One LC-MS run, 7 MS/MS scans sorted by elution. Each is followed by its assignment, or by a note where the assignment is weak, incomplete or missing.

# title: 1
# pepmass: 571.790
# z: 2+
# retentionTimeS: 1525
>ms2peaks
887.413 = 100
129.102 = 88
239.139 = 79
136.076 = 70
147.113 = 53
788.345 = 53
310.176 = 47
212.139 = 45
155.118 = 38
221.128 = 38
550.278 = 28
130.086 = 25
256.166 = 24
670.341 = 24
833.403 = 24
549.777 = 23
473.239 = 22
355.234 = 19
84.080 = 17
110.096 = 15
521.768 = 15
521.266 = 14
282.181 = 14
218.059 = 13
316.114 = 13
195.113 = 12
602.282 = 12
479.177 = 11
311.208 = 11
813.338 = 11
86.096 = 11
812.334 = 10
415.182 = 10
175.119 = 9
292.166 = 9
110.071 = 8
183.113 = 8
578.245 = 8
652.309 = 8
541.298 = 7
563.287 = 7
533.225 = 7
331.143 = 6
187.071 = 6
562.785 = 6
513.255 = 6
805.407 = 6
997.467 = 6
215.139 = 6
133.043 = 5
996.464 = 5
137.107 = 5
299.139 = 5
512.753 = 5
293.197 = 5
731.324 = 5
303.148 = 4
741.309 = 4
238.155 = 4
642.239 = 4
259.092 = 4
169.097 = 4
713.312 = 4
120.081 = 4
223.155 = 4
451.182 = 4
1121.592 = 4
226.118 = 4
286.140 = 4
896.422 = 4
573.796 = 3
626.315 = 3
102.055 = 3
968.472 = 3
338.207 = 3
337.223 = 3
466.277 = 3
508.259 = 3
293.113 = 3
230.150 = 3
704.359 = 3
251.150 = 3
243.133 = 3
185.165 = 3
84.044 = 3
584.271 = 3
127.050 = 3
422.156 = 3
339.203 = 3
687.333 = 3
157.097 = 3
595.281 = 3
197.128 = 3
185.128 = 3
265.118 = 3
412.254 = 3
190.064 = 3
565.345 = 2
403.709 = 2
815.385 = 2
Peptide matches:
- [Delta:H(2)C(2)]-TKVGEEYYK (confidence 0.90)
PTMs: an acetaldehyde adduct on the N-terminus
Share of listed intensity explained: 63%
Residues whose order the peaks leave open: none
Interpreted peaks: y1 +K at 147.11; y2 +Y at 310.18; y3 +Y at 473.24; y4 +E at 602.28; y5 +E at 731.32; y6 +G at 788.35; y7 +V at 887.41; y8++ +K at 508.26; b2 +[Delta:H(2)C(2)]-TK at 256.17; b3 +V at 355.23; b4 +G at 412.25; b5 +E at 541.30; b6 +E at 670.34; b7 +Y at 833.40; b8 +Y at 996.46; y1-H2O at 129.10; y1-NH3 at 130.09; y2-H2O at 292.17; y4-H2O at 584.27; y5-H2O at 713.31; b2-H2O at 238.16; b2-NH3 at 239.14; b3-H2O at 337.22; b3-NH3 at 338.21; b7-H2O at 815.39; a7 at 805.41; a8 at 968.47; prec-H2O++ at 562.79; int VG at 157.10; int GE at 187.07; int EE at 259.09; int EY-CO at 265.12; int VGE at 286.14; int EY at 293.11; int GEE at 316.11; int VGEE at 415.18; int EEY at 422.16; int GEEY at 479.18; immonium E-H2O at 84.04; immonium K-NH3 at 84.08; immonium E at 102.06; immonium Y at 136.08; prec-H2O++ isotope at 563.29; b8 isotope at 997.47

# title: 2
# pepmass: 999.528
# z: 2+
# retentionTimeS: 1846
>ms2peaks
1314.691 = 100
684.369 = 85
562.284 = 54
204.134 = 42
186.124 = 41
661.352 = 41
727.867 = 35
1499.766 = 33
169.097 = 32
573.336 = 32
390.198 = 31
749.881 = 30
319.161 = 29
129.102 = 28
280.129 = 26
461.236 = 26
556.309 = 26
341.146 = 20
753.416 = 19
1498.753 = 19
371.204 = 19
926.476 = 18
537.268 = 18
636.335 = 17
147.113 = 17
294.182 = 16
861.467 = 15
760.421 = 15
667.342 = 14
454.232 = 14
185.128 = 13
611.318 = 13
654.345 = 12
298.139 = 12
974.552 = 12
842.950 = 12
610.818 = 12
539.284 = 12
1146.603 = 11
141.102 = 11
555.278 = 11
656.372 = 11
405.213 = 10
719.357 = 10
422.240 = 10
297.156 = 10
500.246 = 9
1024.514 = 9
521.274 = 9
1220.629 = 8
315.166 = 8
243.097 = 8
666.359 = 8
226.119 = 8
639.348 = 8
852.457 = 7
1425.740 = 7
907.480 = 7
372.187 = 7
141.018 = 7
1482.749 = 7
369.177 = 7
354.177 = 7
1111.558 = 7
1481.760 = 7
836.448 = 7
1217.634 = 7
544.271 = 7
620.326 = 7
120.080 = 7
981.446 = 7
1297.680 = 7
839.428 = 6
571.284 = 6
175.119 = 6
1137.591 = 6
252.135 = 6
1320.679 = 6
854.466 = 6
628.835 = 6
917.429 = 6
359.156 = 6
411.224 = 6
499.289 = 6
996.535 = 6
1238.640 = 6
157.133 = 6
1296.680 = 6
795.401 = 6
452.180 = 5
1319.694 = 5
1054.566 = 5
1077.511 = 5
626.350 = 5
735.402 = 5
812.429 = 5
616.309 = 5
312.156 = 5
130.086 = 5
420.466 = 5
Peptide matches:
- LAEK[Carbamidomethyl]GQPAGDLTVVTAADGK (confidence 0.75)
Interpreted peaks: y1 +K at 147.11; y2 +G at 204.13; y3 +D at 319.16; y4 +A at 390.20; y5 +A at 461.24; y6 +T at 562.28; y7 +V at 661.35; y8 +V at 760.42; y9 +T at 861.47; y10 +L at 974.55; y12 +GD at 1146.60; y13 +A at 1217.63; y14 +P at 1314.69; y16 +GQ at 1499.77; y17++ +K[Carbamidomethyl] at 842.95; b2 +LA at 185.13; b4 +EK[Carbamidomethyl] at 499.29; b5 +G at 556.31; b6 +Q at 684.37; b8 +PA at 852.46; b10 +GD at 1024.51; b11 +L at 1137.59; b12 +T at 1238.64; b19++ at 926.48; y1-H2O at 129.10; y1-NH3 at 130.09; y2-H2O at 186.12; y4-H2O at 372.19; y6-H2O at 544.27; y14-H2O at 1296.68; y16-H2O at 1481.76; y16-NH3 at 1482.75; b5-NH3 at 539.28; b6-H2O at 666.36; b6-NH3 at 667.34; b12-H2O at 1220.63; b12-H2O++ at 610.82; b13-H2O at 1319.69; b13-NH3 at 1320.68; a2 at 157.13; a6 at 656.37; int PA-CO at 141.10; int PA at 169.10; int QP at 226.12; int QPA at 297.16; int EK[Carbamidomethyl] at 315.17; int PAGD at 341.15; int GQPA at 354.18; int TAAD at 359.16; int K[Carbamidomethyl]GQ at 371.20; int PAGDL at 454.23; int EK[Carbamidomethyl]GQ at 500.25; int PAGDLT at 555.28; b12-H2O++ isotope at 611.32; y14-H2O isotope at 1297.68

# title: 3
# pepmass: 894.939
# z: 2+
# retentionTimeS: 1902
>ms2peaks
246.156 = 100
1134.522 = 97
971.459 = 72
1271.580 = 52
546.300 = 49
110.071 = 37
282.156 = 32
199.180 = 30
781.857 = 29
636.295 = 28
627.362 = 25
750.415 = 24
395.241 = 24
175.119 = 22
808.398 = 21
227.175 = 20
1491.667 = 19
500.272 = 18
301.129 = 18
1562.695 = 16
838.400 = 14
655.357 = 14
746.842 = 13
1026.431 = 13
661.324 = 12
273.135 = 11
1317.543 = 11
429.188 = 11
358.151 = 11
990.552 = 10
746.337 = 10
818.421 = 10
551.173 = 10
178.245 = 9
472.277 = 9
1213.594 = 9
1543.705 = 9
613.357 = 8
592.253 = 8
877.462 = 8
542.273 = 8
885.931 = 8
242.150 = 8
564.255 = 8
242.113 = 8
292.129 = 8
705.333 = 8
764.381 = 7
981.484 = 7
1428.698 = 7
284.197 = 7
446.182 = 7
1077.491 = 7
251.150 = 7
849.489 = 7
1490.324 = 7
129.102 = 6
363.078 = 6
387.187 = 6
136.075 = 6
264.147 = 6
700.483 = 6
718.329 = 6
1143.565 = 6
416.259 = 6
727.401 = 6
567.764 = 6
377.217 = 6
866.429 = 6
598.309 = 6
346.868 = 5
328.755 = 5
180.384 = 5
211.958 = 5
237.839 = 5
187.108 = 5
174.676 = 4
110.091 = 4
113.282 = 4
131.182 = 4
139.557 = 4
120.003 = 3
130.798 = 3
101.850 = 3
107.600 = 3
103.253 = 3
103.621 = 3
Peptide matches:
- LLAGYHYYFDK[Carbamidomethyl]DAR (confidence 0.75)
Interpreted peaks: y1 +R at 175.12; y2 +A at 246.16; y4 +K[Carbamidomethyl]D at 546.30; y5 +D at 661.32; y6 +F at 808.40; y7 +Y at 971.46; y8 +Y at 1134.52; y8++ at 567.76; y9 +H at 1271.58; y9++ at 636.30; y11 +GY at 1491.67; y11++ at 746.34; y12 +A at 1562.70; y12++ at 781.86; y13++ +L at 838.40; b2 +LL at 227.18; b6 at 655.36; b7 +Y at 818.42; b8 +Y at 981.48; b11 +FDK[Carbamidomethyl] at 1428.70; a2 at 199.18; a6 at 627.36; prec-H2O++ at 885.93; int LAG at 242.15; int YH-CO at 273.14; int AGY at 292.13; int YH at 301.13; int GYH at 358.15; int AGYH at 429.19; immonium H at 110.07; immonium Y at 136.08; y11++ isotope at 746.84

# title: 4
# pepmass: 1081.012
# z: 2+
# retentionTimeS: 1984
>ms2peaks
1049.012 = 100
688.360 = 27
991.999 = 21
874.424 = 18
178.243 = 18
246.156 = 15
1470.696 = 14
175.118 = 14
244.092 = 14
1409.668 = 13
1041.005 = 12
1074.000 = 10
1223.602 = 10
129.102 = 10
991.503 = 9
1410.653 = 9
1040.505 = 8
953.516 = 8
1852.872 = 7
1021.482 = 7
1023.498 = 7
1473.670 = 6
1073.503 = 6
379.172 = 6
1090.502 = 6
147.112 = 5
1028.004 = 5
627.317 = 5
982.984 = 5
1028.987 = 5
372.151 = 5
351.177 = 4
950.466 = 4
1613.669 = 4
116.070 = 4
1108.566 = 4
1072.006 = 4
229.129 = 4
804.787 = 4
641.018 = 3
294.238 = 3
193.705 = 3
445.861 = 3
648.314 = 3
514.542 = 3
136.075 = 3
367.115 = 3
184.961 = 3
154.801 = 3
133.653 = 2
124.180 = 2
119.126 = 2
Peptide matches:
- DQQVRPSM[Oxidation]ITDADVE[Methyl]AEAR (confidence 0.45)
- DQQVRPSM[Oxidation]ITDADVEAE[Methyl]AR (confidence 0.45)
The site of the modification is ambiguous.
Interpreted peaks for the leading candidate: y1 +R at 175.12; y2 +A at 246.16; y6 at 688.36; y8 +AD at 874.42; y10 +TD at 1090.50; y18++ at 1023.50; b2 +DQ at 244.09; b3 +Q at 372.15; b5 +VR at 627.32; b13 at 1473.67; y2-NH3 at 229.13; y14-CH4SO at 1470.70; y17-H2O++ at 950.47; y18-CH4SO++ at 991.50; b10-CH4SO at 1108.57; b11-CH4SO at 1223.60; b13-CH4SO at 1409.67; prec-CH4SO++ at 1049.01; prec-H2O++ at 1072.01; y18-CH4SO++ isotope at 992.00

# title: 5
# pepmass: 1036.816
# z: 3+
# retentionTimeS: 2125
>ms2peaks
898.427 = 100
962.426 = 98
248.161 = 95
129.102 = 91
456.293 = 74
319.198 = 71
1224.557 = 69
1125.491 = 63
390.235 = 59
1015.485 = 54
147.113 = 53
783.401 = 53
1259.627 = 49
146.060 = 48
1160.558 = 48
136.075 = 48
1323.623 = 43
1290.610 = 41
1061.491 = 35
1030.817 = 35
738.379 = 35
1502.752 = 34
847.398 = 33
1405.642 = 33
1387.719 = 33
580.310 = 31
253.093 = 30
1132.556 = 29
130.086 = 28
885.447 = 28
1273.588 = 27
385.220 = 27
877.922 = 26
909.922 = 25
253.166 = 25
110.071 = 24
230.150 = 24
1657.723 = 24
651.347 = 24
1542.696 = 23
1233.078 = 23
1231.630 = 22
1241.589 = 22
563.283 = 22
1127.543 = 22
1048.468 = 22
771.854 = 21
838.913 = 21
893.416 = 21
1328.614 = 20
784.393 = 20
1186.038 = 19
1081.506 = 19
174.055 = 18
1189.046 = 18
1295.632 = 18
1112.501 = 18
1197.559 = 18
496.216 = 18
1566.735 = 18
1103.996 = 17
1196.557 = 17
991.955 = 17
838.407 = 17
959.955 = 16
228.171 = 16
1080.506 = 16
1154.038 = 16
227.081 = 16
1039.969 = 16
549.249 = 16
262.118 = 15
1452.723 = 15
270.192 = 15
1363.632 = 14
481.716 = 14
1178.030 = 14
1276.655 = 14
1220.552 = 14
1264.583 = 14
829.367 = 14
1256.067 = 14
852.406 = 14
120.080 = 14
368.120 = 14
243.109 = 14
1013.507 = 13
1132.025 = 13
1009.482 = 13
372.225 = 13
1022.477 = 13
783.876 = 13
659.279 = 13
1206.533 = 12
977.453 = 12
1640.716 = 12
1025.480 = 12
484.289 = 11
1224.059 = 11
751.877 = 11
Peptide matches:
- IRDVM[Oxidation]TDDYVVKDHDYNQFSAW[Trp->Kynurenin]AATK (confidence 0.90)
PTMs: oxidation on M5 and oxidation to kynurenine on W22
Share of listed intensity explained: 79%
Source protein: RagB/SusD family nutrient uptake outer membrane protein (CUB97_06185, A0A2M8M9H4)
Residues whose order the peaks leave open: I1-R2, M5-T6
Interpreted peaks: y1 +K at 147.11; y2 +T at 248.16; y3 +A at 319.20; y4 +A at 390.24; y5 +W[Trp->Kynurenin] at 580.31; y6 +A at 651.35; y7 +S at 738.38; y8 +F at 885.45; y9 +Q at 1013.51; y10 +N at 1127.54; y11 +Y at 1290.61; y12 +D at 1405.64; y13 +H at 1542.70; y13++ at 771.85; y14 +D at 1657.72; y14++ at 829.37; y15++ +K at 893.42; y20++ at 1189.05; b2 +IR at 270.19; b3 +D at 385.22; b4 +V at 484.29; b7 +M[Oxidation]TD at 847.40; b8 +D at 962.43; b8++ at 481.72; b9 +Y at 1125.49; b10 +V at 1224.56; b11 +V at 1323.62; b13 +KD at 1566.74; b13++ at 783.88; b14++ +H at 852.41; b15++ +D at 909.92; b17++ +YN at 1048.47; b18++ +Q at 1112.50; b19++ +F at 1186.04; y1-H2O at 129.10; y1-NH3 at 130.09; y2-H2O at 230.15; y4-H2O at 372.23; y5-NH3 at 563.28; y11-NH3 at 1273.59; b2-NH3 at 253.17; b7-CH4SO at 783.40; b8-CH4SO at 898.43; b9-CH4SO at 1061.49; b10-CH4SO at 1160.56; b11-CH4SO at 1259.63; b12-CH4SO at 1387.72; b13-CH4SO at 1502.75; b17-NH3++ at 1039.97; b18-NH3++ at 1104.00; b20-H2O++ at 1220.55; b21-H2O++ at 1256.07; a4 at 456.29; a10 at 1196.56; a11 at 1295.63; prec-CH4SO+++ at 1015.49; prec-H2O+++ at 1030.82; int VK at 228.17; int NQ at 243.11; int DH at 253.09; int AW[Trp->Kynurenin] at 262.12; int DHD at 368.12; int KDHD at 496.22; immonium H at 110.07; immonium F at 120.08; immonium Y at 136.08; a10 isotope at 1197.56

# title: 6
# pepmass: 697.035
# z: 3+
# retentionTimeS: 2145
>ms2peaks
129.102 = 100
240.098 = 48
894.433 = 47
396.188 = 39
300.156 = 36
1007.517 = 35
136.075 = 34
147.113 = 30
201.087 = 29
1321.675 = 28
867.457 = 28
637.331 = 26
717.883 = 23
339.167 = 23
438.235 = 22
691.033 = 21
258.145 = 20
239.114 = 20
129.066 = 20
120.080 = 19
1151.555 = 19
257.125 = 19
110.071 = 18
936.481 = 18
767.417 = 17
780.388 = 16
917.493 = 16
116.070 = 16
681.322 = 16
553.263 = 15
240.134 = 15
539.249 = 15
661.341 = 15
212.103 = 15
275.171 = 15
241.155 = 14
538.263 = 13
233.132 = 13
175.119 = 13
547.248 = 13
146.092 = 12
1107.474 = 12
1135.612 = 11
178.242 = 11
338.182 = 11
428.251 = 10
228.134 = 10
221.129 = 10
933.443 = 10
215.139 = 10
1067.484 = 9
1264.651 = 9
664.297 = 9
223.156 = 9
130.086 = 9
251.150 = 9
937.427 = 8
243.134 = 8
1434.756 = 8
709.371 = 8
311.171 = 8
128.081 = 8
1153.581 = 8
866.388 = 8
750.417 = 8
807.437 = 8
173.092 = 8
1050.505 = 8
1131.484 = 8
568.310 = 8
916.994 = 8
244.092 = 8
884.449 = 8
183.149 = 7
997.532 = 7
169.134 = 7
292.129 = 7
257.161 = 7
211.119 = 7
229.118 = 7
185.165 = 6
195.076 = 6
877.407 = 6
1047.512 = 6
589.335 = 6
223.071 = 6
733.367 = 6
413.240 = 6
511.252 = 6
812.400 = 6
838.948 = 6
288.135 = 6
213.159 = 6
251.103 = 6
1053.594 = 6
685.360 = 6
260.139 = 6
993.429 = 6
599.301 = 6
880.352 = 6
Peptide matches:
- QQVGE[Methyl]VLGEKINVQDYQK (confidence 0.90)
PTMs: methylation on E5
Share of listed intensity explained: 69%
Residues whose order the peaks leave open: none
Interpreted peaks: y1 +K at 147.11; y2 +Q at 275.17; y3 +Y at 438.24; y4 +D at 553.26; y5 +Q at 681.32; y6 +V at 780.39; y7 +N at 894.43; y8 +I at 1007.52; y9 +K at 1135.61; y9++ at 568.31; y10 +E at 1264.65; y11 +G at 1321.68; y11++ at 661.34; y12 +L at 1434.76; y12++ at 717.88; y13++ +V at 767.42; y14++ +E[Methyl] at 838.95; y15++ +G at 867.46; y16++ +V at 916.99; b2 +QQ at 257.13; y1-H2O at 129.10; y1-NH3 at 130.09; y2-H2O at 257.16; y2-NH3 at 258.15; y5-NH3 at 664.30; y7-NH3 at 877.41; y12-NH3++ at 709.37; b2-H2O at 239.11; b2-NH3 at 240.10; b3-H2O at 338.18; b3-NH3 at 339.17; b4-NH3 at 396.19; b5-H2O at 538.26; b5-NH3 at 539.25; b6-H2O at 637.33; b7-H2O at 750.42; b8-H2O at 807.44; b9-H2O at 936.48; b11-H2O++ at 589.34; prec-H2O+++ at 691.03; int GE[Methyl]-CO at 173.09; int VL-CO at 185.17; int GE[Methyl] at 201.09; int VL at 213.16; int E[Methyl]V-CO at 215.14; int QV at 228.13; int E[Methyl]V at 243.13; int QD at 244.09; int YQ at 292.13; int VGE[Methyl] at 300.16; int GE[Methyl]VL at 413.24; int LGEK at 428.25; immonium Y at 136.08; y16++ isotope at 917.49

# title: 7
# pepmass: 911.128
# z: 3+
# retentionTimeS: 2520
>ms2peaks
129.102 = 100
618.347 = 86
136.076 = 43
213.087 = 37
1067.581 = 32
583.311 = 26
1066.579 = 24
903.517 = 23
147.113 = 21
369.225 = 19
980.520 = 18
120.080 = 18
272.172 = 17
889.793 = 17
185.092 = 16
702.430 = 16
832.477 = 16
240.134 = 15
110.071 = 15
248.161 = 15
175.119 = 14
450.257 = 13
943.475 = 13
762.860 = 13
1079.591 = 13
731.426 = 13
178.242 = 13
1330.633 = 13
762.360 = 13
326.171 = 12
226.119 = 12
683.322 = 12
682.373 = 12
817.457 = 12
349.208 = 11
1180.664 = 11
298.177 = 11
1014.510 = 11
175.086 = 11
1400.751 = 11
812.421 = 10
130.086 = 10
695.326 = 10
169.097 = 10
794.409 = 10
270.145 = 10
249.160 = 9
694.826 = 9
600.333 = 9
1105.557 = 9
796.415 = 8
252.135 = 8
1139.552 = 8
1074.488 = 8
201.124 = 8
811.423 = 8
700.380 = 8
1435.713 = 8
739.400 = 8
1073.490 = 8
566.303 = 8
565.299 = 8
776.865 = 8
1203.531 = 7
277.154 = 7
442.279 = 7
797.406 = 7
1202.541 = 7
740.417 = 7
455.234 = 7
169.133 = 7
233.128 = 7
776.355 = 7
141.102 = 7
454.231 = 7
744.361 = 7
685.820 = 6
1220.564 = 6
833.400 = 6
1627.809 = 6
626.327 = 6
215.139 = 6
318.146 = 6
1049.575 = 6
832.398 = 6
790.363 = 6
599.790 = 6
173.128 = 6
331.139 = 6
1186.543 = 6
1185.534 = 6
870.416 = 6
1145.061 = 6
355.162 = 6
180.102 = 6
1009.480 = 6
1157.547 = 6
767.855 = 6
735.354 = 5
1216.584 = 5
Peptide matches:
- EGLKE[Methyl]VE[Methyl]M[Oxidation]DEKGYIYATLPATTTK (confidence 0.20)
- E[Methyl]GLKE[Methyl]VEM[Oxidation]DEKGYIYATLPATTTK (confidence 0.15)
- E[Methyl]GLKEVE[Methyl]M[Oxidation]DEKGYIYATLPATTTK (confidence 0.15)
- EGLKE[Methyl]VEM[Oxidation]DE[Methyl]KGYIYATLPATTTK (confidence 0.10)
The site of the modification is ambiguous.
Interpreted peaks for the leading candidate: y1 +K at 147.11; y2 +T at 248.16; y3 +T at 349.21; y4 +T at 450.26; y6 +PA at 618.35; y7 +L at 731.43; y8 +T at 832.48; y9 +A at 903.52; y10 +Y at 1066.58; y13++ +GYI at 700.38; b12++ at 695.33; b13++ +Y at 776.87; b14++ +I at 833.40; y1-H2O at 129.10; y1-NH3 at 130.09; y6-H2O at 600.33; b5-H2O++ at 277.15; b7-NH3 at 796.42; b13-H2O++ at 767.86; prec-CH4SO+++ at 889.79; int PAT-H2O at 252.14; int PAT at 270.15; immonium Y at 136.08

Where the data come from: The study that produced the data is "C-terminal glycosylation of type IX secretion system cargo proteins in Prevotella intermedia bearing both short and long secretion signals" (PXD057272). Organism(s): Prevotella intermedia ATCC 25611 = DSM 20706. Sample details: strain: ATCC 25611; medium: brain-heart infusion and tryptic soy broth with hemin, vitamin K and cysteine; time: 24 h growth. Protease: trypsin. The mass spectrometer used for acquisition was Orbitrap Fusion Lumos.